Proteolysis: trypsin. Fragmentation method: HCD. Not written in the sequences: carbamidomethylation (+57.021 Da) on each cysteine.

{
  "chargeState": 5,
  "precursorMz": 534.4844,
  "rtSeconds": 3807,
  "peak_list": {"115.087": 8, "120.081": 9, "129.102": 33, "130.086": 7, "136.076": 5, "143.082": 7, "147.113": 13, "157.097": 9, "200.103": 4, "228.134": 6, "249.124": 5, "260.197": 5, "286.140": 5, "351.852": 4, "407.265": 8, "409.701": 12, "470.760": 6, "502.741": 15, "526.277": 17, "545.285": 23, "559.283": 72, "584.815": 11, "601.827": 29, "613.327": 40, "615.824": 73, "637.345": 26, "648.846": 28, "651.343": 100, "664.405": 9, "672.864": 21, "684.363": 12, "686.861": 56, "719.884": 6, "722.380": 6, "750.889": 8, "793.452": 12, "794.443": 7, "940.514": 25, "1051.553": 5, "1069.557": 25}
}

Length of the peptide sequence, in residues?
23 residues long.

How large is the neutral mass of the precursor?
Using (m/z − 1.00728) × 5, the mass is 2667.386 Da.

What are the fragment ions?
147.113 y1
260.197 y2
407.265 y3
664.405 y5
793.452 y6
940.514 y7
470.760 y7++
1069.557 y8
584.815 y9++
613.327 y10++
648.846 y11++
684.363 y12++
719.884 y13++
409.701 b7++
502.741 b8++
559.283 b9++
615.824 b10++
651.343 b11++
686.861 b12++
722.380 b13++
750.889 b14++
129.102 y1-H2O
130.086 y1-NH3
1051.553 y8-H2O
526.277 y8-H2O++
115.087 internal AA-CO
143.082 internal AA
157.097 internal GV
200.103 internal AAG
228.134 internal AGV
286.140 internal GVE
120.081 imm F

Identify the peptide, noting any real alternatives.
* GRMESTRWLLAAAGVEFEEKFIK (confidence 99%)

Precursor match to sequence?
Calculation gives m/z 534.4841, hence an error of +0.5 ppm.

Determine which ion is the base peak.
m/z 651.343: b11++, the first 11 residues (GRMESTRWLLA), charge 2+.

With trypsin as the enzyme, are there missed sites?
Yes, 3: after R2, R7 and K20.